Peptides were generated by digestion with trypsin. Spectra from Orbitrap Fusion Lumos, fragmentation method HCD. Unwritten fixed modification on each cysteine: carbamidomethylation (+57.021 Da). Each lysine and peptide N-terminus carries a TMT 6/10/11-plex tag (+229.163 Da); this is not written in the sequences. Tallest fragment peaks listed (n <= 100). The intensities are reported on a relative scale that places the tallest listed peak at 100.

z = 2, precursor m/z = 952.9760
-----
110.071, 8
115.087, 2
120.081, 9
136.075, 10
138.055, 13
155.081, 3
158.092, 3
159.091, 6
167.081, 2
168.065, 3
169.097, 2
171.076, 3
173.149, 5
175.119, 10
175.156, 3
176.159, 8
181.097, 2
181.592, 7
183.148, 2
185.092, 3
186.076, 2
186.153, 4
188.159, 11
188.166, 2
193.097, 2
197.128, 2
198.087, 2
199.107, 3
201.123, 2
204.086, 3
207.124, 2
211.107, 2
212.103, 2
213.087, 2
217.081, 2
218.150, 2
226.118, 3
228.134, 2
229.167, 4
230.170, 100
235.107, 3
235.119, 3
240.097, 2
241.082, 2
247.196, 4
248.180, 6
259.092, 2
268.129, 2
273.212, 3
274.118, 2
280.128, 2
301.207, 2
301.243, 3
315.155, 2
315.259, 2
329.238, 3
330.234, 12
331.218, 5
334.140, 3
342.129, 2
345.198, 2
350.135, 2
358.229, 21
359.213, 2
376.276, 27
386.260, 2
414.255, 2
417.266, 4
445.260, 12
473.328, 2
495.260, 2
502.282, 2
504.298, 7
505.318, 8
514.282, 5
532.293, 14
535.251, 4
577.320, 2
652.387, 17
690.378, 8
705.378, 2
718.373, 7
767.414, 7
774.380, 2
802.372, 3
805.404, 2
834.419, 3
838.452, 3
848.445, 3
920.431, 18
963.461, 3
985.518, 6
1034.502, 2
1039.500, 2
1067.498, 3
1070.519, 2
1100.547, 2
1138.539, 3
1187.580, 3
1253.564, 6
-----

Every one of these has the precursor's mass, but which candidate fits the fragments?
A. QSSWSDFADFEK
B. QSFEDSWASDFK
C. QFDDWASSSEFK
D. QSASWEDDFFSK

A; QSSWSDFADFEK.

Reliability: 99%
Peak assignments:
120.08: imm(F)
159.09: imm(W)
230.17: tag ion
330.23: a1
334.14: int(DFA)
350.14: int(SDF)
358.23: b1
376.28: y1
417.27: a2
445.26: b2
504.30: a3
505.32: y2
514.28: b3-H2O
532.29: b3
652.39: y3
690.38: a4
718.37: b4
767.41: y4
805.40: b5
838.45: y5
920.43: b6
985.52: y6
1039.50: a7
1067.50: b7
1100.55: y7
1138.54: b8
1187.58: y8
1253.56: b9